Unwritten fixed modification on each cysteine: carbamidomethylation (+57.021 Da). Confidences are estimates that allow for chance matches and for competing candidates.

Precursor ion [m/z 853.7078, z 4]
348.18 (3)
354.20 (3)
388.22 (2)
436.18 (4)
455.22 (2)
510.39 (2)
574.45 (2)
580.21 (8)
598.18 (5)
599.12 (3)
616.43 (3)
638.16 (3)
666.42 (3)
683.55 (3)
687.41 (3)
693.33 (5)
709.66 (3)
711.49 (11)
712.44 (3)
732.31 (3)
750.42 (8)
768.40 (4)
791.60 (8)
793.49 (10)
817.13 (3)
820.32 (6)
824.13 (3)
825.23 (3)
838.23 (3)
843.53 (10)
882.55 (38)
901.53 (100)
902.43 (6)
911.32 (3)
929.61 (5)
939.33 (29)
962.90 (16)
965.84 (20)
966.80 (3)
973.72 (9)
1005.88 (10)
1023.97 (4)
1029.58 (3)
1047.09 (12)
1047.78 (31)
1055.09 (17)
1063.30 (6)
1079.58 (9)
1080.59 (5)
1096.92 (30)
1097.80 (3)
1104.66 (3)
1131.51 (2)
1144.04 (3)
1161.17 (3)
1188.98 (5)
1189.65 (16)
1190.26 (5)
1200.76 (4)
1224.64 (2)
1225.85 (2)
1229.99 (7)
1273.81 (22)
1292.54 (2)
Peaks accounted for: y3 +KIK (388.22); y5 +AD (574.45); y6 +I (687.41); y8 +EL (929.61); y17(2+) (965.84); y18(2+) +Y (1047.09); y19(2+) +V (1096.92); y21(2+) +GQ (1189.65); y21(3+) (793.49); y22(2+) +A (1224.64); y25(3+) +GVP (901.53); y26(3+) +L (939.33); y27(3+) +A (962.90); y28(3+) +E (1005.88); b5 (598.18); b6 +L (711.49); b7 +G (768.40); b17(2+) (882.55); b5-18 (580.21); b6-18 (693.33); b7-18 (750.42); y23-18(3+) or y23-17(3+) (843.53); b5 isotope (599.12); b6 isotope (712.44)
ID: SYFEALGVPAGQVYPIAYEKDAIELIADKIK
How sure: near certain
Modifications: none; Molecular formula: C160H247N35O47; Mass error: +0.2 ppm; Bonds covered: 15 of 30; Protein match: Uncharacterized protein (NWMN_1746, A0A0H3KHB9); Protein's organism: Staphylococcus aureus; Stretches of unproven order: S1-F3, V8-P9, G11-Q12, P15-A17, Y18-I23, E24-L25, A27-D28, K29-K31

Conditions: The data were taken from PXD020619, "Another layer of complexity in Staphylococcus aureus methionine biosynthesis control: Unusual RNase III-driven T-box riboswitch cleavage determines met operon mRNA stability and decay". Organism(s): Staphylococcus aureus subsp. aureus str. Newman. Experimental condition: strain: Newman; material: cells; medium: chemically defined medium without methionine; treatment: methionine addition after methionine deprivation; dose: 10 mM methionine. Proteins were digested with trypsin. Fragment masses are of low resolution, good to about 0.5 m/z.